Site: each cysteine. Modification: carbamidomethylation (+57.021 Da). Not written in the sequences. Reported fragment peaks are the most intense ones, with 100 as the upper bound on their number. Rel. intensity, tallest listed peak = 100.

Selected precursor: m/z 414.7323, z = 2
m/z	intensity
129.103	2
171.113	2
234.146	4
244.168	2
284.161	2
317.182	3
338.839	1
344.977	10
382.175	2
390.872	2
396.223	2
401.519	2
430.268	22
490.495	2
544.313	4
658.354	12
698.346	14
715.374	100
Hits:
  LGNNPVSK, probability 99%
Modified residues: none; Molecular formula: C35H61N11O12; Matched intensity: 88%; Cleavages seen: 5 of 7; Protein: Apolipoprotein B-100 (APOB, P04114); Position in protein: 1443-1450; Organism: Homo sapiens; Neutral mass: 827.450 Da
Peak labels:
y1-H2O	129.10
b2	171.11
y2	234.15
PVS internal	284.16
b4-NH3	382.18
y4	430.27
y5	544.31
y6	658.35
y7-NH3	698.35
y7	715.37

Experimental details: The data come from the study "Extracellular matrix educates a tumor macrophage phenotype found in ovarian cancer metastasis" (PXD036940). organism=Homo sapiens. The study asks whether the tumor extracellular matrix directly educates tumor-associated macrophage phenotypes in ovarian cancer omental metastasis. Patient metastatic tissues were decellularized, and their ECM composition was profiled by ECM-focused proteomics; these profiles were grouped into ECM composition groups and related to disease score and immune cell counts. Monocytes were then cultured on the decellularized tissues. Decellularized tissue sections; ECM enriched, solubilized in 8 M urea, reduced, alkylated, Lys-C and trypsin digested; label-free nanoUPLC-MS/MS (Orbitrap), Mascot search. Sample details: clinical group: ovarian cancer metastasis; extract: ECM enrichment, urea solubilization, trypsin digest. The enzyme used for digestion was trypsin. The spectra were recorded on Q Exactive.